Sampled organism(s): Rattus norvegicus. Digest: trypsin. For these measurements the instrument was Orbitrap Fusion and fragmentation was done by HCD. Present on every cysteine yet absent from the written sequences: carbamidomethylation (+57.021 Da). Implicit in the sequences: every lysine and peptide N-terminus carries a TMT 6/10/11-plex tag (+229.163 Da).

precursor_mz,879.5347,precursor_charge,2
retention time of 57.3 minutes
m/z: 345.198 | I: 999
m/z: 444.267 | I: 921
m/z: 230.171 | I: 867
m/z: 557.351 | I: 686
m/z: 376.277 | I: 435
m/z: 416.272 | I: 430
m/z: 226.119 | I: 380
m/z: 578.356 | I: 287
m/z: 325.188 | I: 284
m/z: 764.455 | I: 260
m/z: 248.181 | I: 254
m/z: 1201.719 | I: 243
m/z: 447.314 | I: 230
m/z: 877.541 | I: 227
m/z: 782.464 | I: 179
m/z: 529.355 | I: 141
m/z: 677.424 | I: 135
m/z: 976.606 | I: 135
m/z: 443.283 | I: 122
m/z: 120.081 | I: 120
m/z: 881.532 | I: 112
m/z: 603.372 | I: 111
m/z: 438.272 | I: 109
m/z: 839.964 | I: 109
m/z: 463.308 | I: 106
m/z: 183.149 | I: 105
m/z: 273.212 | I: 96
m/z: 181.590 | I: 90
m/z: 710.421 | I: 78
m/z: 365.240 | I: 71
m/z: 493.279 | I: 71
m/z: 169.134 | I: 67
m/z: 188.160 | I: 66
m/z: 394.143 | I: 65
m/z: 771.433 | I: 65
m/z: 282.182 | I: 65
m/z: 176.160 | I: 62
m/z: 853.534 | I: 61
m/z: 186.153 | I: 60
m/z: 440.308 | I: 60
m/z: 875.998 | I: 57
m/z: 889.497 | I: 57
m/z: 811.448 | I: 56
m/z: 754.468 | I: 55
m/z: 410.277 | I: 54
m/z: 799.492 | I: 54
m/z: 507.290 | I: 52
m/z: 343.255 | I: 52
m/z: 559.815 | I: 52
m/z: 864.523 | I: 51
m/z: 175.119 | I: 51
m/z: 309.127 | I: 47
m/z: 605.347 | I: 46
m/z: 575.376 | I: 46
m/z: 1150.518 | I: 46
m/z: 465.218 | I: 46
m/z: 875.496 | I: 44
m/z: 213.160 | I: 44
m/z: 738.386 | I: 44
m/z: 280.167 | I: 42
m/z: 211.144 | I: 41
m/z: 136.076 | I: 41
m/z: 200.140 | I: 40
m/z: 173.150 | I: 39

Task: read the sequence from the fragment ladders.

The precursor at m/z 879.5347 with charge 2+ has a neutral mass of 1757.055 Da.

y ions read from the C-terminal end; the starting point is water plus a proton (19.018):
y1 376.277: +357.259 = K(+229.16)
y2 447.314: +71.037 = A
y3 578.356: +131.042 = M
y4 677.424: +99.068 = V
y5 764.455: +87.031 = S
y6 877.541: +113.086 = L/I
y7 976.606: +99.065 = V
y9 1201.719: +225.113 = a gap that fits P + Q (order open)
From the last y ion up to MH+: 556.34 = a gap (residues unknown)

b series (read from the N-terminus; start 1.007, a proton):
b1 345.198: +344.191 = D with the terminal +229.16
b2 444.267: +99.069 = V
b3 557.351: +113.084 = L/I
b5 782.464: +225.113 = a gap that fits P + Q (order open)
b6 881.532: +99.068 = V

The steps fix DVL[225.113 Da]VLSVMAK, where a mass stands for residues that they leave open. Leu and Ile weigh the same, so both are written L.

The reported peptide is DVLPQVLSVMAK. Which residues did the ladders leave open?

225.113 = PQ (calculated 225.111)
Whole peptide: calculated 1757.053 Da, measured 1757.055.

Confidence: firm
Ion assignments: 183.149 internal-LP-CO, 211.144 internal-LP, 213.160 internal-VL, 226.119 internal-PQ, 230.171 cleaved tag, 325.188 internal-PQV, 345.198 b1, 376.277 y1, 416.272 a2, 438.272 internal-VLPQ, 444.267 b2, 447.314 y2, 529.355 a3, 557.351 b3, 578.356 y3, 677.424 y4, 754.468 a5, 764.455 y5, 782.464 b5, 853.534 a6, 877.541 y6, 881.532 b6, 976.606 y7, 1201.719 y9